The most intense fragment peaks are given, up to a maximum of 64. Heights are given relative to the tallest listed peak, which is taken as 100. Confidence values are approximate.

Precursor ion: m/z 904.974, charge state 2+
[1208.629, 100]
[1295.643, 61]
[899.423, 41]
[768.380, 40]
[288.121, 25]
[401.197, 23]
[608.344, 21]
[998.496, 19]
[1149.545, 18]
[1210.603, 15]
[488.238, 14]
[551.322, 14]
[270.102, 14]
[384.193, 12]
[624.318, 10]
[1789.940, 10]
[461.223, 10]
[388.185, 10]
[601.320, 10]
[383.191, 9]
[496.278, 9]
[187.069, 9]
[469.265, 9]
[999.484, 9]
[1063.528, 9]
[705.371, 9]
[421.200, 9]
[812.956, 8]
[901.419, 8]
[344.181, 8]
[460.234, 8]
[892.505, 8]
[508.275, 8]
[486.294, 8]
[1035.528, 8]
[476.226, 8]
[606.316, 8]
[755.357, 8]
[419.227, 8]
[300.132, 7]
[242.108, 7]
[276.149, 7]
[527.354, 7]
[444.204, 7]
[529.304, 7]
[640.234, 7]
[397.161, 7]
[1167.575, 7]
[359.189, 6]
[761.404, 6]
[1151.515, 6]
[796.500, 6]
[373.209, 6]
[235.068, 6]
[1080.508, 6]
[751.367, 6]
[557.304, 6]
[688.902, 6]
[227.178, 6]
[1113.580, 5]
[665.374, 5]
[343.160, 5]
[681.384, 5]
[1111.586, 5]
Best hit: GETLLSPLVMC[Carbamidomethyl]GPHGLK - 99%
PTMs: carbamidomethylation on C11
Molecular formula: C79H133N21O23S2
Monoisotopic mass: 1807.9325 Da
Explained intensity: 53%
Cleavages seen: 11 of 16
Protein match: Tight junction protein 1 (Tjp1, P39447)
Protein positions: 1687-1703
Organism: Mus musculus
Order not shown by the fragments: G1-E2, P13-K17
Labelled peaks:
ion	m/z
y11	1208.629
y12	1295.643
y8	899.423
y7	768.380
b3	288.121
b4	401.197
y6	608.344
y9	998.496
y5	551.322
b6	601.320
b4-H2O	383.191
b5-H2O	496.278
b2	187.069
int ETL	344.181
b9-H2O	892.505
y14(2+)	761.404
a4	373.209
y7-NH3	751.367
y10	1111.586

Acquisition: Source species: Mus musculus. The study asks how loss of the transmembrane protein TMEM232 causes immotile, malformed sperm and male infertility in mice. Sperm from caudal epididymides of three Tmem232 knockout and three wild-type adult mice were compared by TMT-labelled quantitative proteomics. The sample: material: sperm from caudal epididymis; time: 8 weeks old; multiplexed genotypes: Tmem232 knockout and wild type. Proteolysis was carried out with trypsin. Run on timsTOF Pro. The software merged each recognised isotope cluster into one peak at charge 1.